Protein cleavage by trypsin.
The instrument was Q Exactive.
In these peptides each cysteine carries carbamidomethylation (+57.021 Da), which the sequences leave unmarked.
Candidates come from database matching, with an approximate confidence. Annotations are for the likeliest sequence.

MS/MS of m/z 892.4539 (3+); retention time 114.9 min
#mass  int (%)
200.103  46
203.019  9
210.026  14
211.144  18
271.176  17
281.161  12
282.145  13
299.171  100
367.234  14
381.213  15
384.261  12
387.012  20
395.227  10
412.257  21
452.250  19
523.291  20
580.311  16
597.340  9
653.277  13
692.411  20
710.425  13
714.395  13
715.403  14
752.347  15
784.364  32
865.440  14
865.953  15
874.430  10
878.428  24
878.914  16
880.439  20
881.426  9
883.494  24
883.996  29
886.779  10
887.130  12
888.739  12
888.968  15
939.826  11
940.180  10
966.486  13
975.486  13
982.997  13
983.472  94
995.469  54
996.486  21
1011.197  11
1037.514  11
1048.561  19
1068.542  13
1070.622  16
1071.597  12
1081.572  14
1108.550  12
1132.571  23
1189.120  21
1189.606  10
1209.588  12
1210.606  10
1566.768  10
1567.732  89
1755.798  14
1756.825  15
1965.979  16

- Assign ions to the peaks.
  653.277: y6
752.347: y7
880.439: y8
995.469: y9
1108.550: y10
1209.588: y11
1567.732: y14
784.364: y14++
1755.798: y16
1965.979: y18
983.472: y18++
1068.542: y20++
1132.571: y22++
1189.120: y23++
200.103: b2
299.171: b3
412.257: b4
597.340: b7
710.425: b8
281.161: b3-H2O
282.145: b3-NH3
395.227: b4-NH3
452.250: b5-NH3
523.291: b6-NH3
580.311: b7-NH3
692.411: b8-H2O
271.176: a3
384.261: a4
886.779: precursor-NH3+++
211.144: internal-LP

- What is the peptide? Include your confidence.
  {"QAVLGAGLPISTPCTTIN[Deamidated]KVCASGMK": "confident"}

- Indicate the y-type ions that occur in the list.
  y6, y7, y8, y9, y10, y11, y14, y16, y18, y20, y22 and y23.